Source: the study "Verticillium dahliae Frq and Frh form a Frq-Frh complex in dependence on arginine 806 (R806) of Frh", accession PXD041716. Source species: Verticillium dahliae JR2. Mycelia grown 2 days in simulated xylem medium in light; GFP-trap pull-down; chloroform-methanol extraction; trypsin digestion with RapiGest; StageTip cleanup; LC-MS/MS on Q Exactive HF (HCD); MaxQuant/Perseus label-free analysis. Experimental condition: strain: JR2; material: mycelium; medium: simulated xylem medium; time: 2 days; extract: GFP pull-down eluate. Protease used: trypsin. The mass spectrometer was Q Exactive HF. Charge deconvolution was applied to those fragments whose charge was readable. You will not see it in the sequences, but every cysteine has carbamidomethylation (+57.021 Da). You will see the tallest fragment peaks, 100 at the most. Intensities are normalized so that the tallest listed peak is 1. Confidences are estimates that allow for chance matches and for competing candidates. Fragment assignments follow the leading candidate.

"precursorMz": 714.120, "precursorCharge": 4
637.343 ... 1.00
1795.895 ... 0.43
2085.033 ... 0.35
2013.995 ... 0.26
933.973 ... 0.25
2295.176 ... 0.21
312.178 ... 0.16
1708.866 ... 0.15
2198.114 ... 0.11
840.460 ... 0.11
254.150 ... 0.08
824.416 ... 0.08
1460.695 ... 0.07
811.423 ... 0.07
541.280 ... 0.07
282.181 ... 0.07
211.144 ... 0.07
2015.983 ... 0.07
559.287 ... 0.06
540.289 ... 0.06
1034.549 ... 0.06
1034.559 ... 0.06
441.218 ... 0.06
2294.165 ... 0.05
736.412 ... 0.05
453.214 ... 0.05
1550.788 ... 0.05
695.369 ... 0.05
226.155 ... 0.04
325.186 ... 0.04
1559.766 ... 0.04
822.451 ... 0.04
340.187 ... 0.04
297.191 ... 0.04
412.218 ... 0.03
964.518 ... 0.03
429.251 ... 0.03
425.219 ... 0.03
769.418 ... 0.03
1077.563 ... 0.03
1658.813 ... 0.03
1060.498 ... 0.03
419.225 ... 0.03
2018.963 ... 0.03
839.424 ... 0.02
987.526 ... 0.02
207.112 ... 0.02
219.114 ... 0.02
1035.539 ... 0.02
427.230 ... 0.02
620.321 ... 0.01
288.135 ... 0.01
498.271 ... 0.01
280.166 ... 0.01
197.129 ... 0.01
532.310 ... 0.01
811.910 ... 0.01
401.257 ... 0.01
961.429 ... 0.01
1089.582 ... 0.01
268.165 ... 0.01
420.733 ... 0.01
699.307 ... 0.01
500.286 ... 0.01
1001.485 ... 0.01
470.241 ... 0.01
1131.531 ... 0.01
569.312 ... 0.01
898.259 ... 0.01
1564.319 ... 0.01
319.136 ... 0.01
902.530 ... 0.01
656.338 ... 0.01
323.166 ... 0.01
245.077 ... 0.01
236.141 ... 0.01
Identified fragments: internal PV 197.13, internal PL 211.14, internal AF 219.11, a3 226.16, b3-H2O 236.14, internal DE 245.08, b3 254.15, internal PVA 268.17, internal PLA 282.18, a4 297.19, y2 312.18, b4 325.19, b5 412.22, internal FPLA 429.25, y3 441.22, internal PLAFA 500.29, y4 540.29, y14^3+ 541.28, b6 559.29, y5-NH3 620.32, y5 637.34, b7 656.34, y6 736.41, b8 769.42, y14^2+ 811.42, b9-H2O 822.45, b9 840.46, y17^2+ 933.97, y8 964.52, b10 987.53, b20-NH3^2+ 1001.49, y13 1550.79, y15 1708.87, y16 1795.90, y18 2014.00, b20 2018.96, y19 2085.03, y20 2198.11, y21 2295.18
Candidate peptides:
- GPVASFPLAFASSASLRDDEVVPVEHR (0.99)
Modified residues: none; Monoisotopic mass: 2852.4457 Da; Intensity explained: 81%; Bond coverage: 19 of 26; From protein: 7alpha-cephem-methoxylase P8 chain (BJF96_g292, A0A2J8F8M8); Measured neutral mass: 2852.451 Da